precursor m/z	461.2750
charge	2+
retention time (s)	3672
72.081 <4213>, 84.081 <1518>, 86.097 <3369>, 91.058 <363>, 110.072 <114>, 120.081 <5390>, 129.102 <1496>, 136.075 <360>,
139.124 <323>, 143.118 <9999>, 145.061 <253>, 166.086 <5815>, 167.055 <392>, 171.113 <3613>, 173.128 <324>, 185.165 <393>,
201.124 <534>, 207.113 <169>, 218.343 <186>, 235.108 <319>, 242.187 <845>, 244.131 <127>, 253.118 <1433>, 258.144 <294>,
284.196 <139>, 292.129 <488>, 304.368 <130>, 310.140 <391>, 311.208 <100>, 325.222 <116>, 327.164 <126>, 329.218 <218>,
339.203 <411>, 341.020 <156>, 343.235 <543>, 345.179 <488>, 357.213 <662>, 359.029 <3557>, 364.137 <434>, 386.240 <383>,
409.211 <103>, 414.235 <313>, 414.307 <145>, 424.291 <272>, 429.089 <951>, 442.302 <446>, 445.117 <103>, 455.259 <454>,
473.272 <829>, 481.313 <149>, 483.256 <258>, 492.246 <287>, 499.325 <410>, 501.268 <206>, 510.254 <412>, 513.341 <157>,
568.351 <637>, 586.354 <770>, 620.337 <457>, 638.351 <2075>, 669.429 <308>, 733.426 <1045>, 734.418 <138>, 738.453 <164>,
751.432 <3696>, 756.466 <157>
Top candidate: AVIKTVGSF 0.99
Modifications: none | Molecular formula: C43H72N10O12 | Calculated monoisotopic mass: 920.5331 Da | Precursor mass error: +2.5 ppm | Intensity explained: 77% | Bonds covered: 7 of 8 | Protein: Protein EFR3 homolog B (EFR3B, Q9Y2G0) | Protein positions: 377-385
What each peak is: 72.081 (V immonium), 84.081 (K-17 immonium), 86.097 (L/I immonium), 120.081 (F immonium), 143.118 (a2), 145.061 (internal GS), 166.086 (y1), 171.113 (b2), 173.128 (internal TV-28), 201.124 (internal TV), 235.108 (y2-18), 242.187 (internal IK), 244.131 (internal VGS), 253.118 (y2), 258.144 (internal TVG), 284.196 (b3), 292.129 (y3-18), 310.140 (y3), 311.208 (internal KTV-18), 325.222 (internal IKT-18), 329.218 (internal KTV), 343.235 (internal IKT), 345.179 (internal TVGS), 386.240 (internal KTVG), 409.211 (y4), 442.302 (internal VIKT), 492.246 (y5-18), 510.254 (y5), 513.341 (b5), 620.337 (y6-18), 638.351 (y6), 669.429 (b7), 733.426 (y7-18), 734.418 (y7-17), 738.453 (b8-18), 751.432 (y7), 756.466 (b8)

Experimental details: The biological material was derived from Homo sapiens. The sample: extract: MHC class I immunoprecipitated peptides. The samples were not digested with a protease. For these measurements the instrument was orbitrap.